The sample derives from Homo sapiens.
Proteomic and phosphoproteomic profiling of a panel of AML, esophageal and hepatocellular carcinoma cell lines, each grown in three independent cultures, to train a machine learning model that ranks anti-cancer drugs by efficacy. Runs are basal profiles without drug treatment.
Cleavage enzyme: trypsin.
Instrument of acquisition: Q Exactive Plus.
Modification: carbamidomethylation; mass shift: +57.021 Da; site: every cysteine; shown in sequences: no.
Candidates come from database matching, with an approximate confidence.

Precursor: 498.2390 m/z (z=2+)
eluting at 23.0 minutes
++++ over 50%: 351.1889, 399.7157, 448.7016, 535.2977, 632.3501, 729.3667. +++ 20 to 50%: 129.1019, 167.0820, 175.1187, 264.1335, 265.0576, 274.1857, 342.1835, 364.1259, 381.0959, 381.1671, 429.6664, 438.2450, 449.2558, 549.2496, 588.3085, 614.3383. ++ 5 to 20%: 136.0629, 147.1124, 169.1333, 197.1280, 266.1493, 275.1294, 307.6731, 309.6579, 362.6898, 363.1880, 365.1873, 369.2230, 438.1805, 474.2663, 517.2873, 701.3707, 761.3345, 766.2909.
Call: VPS[Phospho]PPPGHK (high, 99%)
Mods: phosphorylation on S3
Explained intensity: 48%
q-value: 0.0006
Source protein: DNA topoisomerase 1 (TOP1, P11387)
Taxon: Homo sapiens
Neutral mass: 994.463 Da
Matched peaks:
mz,ion
632.3501,y6
351.1889,y7-H3PO4(2+)
535.2977,y5
399.7157,y8-H3PO4(2+)
448.7016,y8(2+)
265.0576,int(PS[Phospho])
129.1019,y1-H2O
364.1259,b3
438.2450,y4
197.1280,b2
701.3707,y7-H3PO4
169.1333,a2
147.1124,y1
266.1493,b3-H3PO4